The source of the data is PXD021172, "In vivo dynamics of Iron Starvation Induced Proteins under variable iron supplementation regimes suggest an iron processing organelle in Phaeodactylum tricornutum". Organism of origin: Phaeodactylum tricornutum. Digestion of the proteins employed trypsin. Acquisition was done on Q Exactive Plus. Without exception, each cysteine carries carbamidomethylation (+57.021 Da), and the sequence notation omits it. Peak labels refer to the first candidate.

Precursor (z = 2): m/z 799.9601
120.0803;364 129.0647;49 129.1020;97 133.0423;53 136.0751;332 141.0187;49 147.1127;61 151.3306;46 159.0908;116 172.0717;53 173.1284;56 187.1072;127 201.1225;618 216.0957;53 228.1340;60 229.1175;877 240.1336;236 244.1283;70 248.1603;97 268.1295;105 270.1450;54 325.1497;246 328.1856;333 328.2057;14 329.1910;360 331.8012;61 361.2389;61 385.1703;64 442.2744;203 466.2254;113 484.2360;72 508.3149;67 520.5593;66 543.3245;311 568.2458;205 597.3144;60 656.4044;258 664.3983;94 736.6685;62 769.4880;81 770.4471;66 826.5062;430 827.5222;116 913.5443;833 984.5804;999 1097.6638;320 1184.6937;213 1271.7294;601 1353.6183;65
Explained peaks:
m/z 187.11: internal VS
m/z 201.12: a2
m/z 216.10: internal ASG
m/z 229.12: b2
m/z 328.19: b3
m/z 329.19: y3
m/z 442.27: y4
m/z 484.24: b5-H2O
m/z 543.32: y5
m/z 656.40: y6
m/z 769.49: y7
m/z 826.51: y8
m/z 913.54: y9
m/z 984.58: y10
m/z 1097.66: y11
m/z 1184.69: y12
m/z 1271.73: y13
Candidate peptides:
1) DLVSSLASGLLTIGPR (secure, 99%)
Mods: none; Formula: C70H123N19O23; Explained intensity: 67%; Source protein: ATP-citrate synthase (PTTT1_LOCUS11645, A0A8J9S2J9); Protein positions: 905-920; Neutral mass: 1597.906 Da; Residues the ladder does not order: D1-L2, G14-R16